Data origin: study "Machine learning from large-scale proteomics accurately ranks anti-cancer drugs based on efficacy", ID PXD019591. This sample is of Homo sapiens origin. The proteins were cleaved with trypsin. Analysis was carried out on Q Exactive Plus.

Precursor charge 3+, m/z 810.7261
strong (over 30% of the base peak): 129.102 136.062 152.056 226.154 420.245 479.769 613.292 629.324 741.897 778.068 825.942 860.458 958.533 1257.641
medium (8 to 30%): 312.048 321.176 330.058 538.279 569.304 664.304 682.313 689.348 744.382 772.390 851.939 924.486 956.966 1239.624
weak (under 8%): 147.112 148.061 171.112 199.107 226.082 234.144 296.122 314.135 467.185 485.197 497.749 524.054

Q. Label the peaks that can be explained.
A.
  778.068 parent-98^3
  825.942 y16^2
  741.897 y14^2
  479.769 y9^2
  1257.641 y12
  860.458 y17-98^2
  629.324 y12^2
  226.154 int(PK)
  958.533 y9
  129.102 y1-18
  613.292 b6
  420.245 y4
  744.382 b15-98^2
  682.313 b7-98
  569.304 int(PSDLR)
  1239.624 y12-18
  538.279 b11-98^2
  689.348 y7
  321.176 y3
  234.144 y2
  171.112 a2
  199.107 b2
  296.122 b3-18
  485.197 b5
  147.112 y1
  467.185 b5-18
  314.135 b3

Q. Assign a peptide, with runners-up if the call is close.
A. TPDGNKS(+79.97)PAPKPSDLRPGDVSSK (confidence 99%)